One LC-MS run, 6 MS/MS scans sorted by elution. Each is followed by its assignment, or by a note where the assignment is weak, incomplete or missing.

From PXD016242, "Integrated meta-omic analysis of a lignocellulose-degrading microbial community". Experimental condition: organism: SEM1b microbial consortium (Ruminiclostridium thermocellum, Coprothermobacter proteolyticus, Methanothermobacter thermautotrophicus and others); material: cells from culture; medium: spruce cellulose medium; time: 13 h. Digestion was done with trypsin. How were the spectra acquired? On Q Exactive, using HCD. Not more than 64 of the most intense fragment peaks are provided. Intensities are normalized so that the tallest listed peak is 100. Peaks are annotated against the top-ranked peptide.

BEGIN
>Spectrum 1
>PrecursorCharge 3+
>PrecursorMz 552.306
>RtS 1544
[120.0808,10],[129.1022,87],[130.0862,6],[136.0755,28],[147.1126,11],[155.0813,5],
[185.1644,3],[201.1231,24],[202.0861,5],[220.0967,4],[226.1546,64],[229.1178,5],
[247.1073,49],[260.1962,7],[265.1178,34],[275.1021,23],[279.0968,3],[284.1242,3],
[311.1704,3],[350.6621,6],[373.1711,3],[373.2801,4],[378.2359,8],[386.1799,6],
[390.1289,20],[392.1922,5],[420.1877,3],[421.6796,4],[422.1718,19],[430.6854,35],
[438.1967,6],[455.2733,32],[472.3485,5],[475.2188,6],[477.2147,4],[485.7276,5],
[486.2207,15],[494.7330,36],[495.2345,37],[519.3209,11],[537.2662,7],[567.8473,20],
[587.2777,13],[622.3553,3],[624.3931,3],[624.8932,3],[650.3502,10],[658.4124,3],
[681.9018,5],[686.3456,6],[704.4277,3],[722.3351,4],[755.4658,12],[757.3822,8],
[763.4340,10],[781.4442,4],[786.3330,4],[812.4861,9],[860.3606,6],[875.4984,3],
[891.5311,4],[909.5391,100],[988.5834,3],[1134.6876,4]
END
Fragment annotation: none
Proposed peptide: no confident match

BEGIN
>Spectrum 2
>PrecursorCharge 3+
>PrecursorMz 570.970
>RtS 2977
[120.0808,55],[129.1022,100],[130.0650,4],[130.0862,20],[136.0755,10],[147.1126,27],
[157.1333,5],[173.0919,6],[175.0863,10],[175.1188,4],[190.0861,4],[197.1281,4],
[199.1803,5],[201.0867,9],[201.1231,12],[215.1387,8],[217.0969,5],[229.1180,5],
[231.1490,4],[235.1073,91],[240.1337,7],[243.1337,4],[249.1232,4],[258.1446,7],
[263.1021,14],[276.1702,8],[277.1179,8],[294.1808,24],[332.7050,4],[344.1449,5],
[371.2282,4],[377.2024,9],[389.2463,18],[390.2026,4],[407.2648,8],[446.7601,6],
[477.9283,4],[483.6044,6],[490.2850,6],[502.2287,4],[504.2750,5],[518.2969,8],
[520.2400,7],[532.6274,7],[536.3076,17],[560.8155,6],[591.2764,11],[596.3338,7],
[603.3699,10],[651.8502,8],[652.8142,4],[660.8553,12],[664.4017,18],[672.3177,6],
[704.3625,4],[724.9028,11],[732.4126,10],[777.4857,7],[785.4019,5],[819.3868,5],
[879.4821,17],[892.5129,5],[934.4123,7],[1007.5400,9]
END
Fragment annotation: 147.1126 = y(1)+ | 294.1808 = y(2)+ | 407.2648 = y(3)+ | 664.4017 = y(5)+ | 332.7050 = y(5)++ | 777.4857 = y(6)+ | 389.2463 = y(6)++ | 934.4123 = b(8)+ | 129.1022 = y(1)-H2O+ | 130.0862 = y(1)-NH3+ | 276.1702 = y(2)-H2O+ | 371.2282 = int LEK | 518.2969 = int EKLF | 120.0808 = imm F
Proposed peptide: TSEQVM[Oxidation]ELLEKLFK, uncertain, 55% or TSEQVM[Oxidation]ELLKELFK, outside chance, 10%
The peaks leave doubt about the order of one residue pair.

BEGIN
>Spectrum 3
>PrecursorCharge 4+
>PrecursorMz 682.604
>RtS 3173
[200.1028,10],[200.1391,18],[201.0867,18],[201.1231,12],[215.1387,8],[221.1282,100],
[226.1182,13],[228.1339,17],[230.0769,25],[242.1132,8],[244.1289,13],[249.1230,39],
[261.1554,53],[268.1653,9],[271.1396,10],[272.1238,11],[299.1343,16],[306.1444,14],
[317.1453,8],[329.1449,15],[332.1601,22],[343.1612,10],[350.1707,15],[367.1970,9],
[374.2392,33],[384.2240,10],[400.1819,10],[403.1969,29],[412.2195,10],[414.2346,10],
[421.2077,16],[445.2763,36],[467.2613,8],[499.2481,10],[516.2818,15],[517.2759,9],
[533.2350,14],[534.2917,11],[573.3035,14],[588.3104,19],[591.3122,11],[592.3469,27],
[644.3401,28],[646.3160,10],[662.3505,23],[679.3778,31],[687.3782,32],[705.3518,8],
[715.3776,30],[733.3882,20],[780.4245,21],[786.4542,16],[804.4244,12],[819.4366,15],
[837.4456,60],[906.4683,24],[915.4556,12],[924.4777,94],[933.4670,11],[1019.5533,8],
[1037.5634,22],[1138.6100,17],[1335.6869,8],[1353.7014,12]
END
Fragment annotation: none
Proposed peptide: no confident match

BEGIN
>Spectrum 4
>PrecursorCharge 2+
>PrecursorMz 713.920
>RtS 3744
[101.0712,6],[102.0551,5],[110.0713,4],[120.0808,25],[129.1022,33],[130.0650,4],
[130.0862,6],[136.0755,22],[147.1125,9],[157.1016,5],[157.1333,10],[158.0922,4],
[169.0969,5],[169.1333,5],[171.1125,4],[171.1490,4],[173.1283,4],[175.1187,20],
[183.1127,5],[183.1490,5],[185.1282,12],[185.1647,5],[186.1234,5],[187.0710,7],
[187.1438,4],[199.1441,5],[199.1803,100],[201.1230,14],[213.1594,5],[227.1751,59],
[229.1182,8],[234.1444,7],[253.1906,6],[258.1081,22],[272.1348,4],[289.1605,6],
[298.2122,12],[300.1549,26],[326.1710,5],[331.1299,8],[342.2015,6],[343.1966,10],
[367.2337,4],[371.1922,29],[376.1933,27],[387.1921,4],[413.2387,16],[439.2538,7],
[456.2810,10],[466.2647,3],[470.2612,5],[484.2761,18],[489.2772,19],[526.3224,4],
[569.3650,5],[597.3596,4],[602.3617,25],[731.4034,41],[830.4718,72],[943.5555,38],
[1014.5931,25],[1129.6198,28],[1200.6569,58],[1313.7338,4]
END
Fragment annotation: 175.1187 = y(1)+ | 1129.6198 = y(9)+ | 1200.6569 = y(10)+ | 227.1751 = b(2)+ | 298.2122 = b(3)+ | 413.2387 = b(4)+ | 526.3224 = b(5)+ | 158.0922 = y(1)-NH3+ | 199.1803 = a(2)+ | 300.1549 = int LAD | 342.2015 = int DLL | 470.2612 = int DLLQ | 101.0712 = imm Q | 102.0551 = imm E
Proposed peptide: LLADLLQSREIR, uncertain, 50%

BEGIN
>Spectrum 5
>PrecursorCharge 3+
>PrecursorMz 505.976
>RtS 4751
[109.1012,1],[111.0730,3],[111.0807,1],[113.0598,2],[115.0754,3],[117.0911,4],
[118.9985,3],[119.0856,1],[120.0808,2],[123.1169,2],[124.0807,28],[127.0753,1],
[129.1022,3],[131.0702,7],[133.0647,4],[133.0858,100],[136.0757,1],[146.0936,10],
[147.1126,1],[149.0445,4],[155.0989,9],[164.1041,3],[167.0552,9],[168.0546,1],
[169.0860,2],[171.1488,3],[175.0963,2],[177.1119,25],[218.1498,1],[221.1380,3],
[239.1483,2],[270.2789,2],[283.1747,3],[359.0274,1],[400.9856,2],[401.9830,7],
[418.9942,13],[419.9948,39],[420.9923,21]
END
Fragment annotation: none
Proposed peptide: none found

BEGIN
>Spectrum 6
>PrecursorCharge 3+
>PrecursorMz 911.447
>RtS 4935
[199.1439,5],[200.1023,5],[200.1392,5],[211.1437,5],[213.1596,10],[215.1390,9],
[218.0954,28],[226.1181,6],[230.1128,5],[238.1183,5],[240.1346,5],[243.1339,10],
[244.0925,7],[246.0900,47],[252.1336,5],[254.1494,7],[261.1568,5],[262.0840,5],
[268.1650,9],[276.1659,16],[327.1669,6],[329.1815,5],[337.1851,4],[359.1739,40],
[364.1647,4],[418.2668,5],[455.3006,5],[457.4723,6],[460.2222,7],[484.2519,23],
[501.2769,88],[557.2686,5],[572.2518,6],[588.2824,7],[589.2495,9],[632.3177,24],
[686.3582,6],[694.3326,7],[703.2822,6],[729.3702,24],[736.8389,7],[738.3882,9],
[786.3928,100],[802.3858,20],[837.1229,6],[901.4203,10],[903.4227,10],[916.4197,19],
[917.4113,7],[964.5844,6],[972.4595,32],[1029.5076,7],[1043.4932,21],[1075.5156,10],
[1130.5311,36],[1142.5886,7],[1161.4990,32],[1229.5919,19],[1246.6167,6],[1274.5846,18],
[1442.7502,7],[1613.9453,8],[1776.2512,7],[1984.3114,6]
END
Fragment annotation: none
Proposed peptide: unassigned